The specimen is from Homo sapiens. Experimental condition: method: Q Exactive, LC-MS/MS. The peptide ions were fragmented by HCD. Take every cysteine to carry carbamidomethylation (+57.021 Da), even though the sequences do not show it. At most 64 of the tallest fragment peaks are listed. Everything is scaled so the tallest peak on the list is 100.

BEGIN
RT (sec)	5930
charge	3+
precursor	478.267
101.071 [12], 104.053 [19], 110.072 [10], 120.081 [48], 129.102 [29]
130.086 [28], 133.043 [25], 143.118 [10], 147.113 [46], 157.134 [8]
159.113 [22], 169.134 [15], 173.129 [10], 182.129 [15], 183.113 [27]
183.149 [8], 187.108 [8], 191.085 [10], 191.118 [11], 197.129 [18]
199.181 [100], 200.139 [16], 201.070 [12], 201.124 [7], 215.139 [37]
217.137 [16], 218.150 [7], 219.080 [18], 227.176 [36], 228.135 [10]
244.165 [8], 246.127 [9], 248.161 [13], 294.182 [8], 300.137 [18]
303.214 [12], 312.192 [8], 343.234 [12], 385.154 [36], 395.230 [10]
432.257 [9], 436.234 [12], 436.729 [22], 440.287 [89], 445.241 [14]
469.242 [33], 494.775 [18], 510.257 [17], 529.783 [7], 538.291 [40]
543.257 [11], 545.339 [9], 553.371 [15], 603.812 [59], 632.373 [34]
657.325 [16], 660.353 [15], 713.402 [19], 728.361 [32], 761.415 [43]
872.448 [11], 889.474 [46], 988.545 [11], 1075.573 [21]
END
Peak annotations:
m/z 101.071: imm Q
m/z 104.053: imm M
m/z 129.102: y1-H2O
m/z 130.086: y1-NH3
m/z 147.113: y1
m/z 159.113: int. SV-CO
m/z 173.129: int. SL-CO
m/z 183.113: int. SL-H2O
m/z 187.108: int. SV
m/z 191.085: int. MS-CO
m/z 199.181: a2
m/z 200.139: int. VQ-CO
m/z 201.070: int. MS-H2O
m/z 201.124: int. SL
m/z 219.080: int. MS
m/z 227.176: b2
m/z 228.135: int. VQ
m/z 303.214: y2
m/z 432.257: y3
m/z 436.234: y7-H2O++
m/z 436.729: y7-NH3++
m/z 494.775: y8++
m/z 529.783: y9-NH3++
m/z 538.291: y9++
m/z 545.339: y4
m/z 603.812: y10++
m/z 632.373: y5
m/z 660.353: y11++
m/z 761.415: y6
m/z 872.448: y7-NH3
m/z 889.474: y7
m/z 988.545: y8
m/z 1075.573: y9
Leading candidate: LLMSVQESLERK
Estimated probability: 0.99
Calculated monoisotopic mass: 1431.7755 Da
Protein match: Glutamate dehydrogenase 1, mitochondrial (GLUD1, P00367)
Position in protein: 466-477
Species: Homo sapiens
Stretches of unproven order: none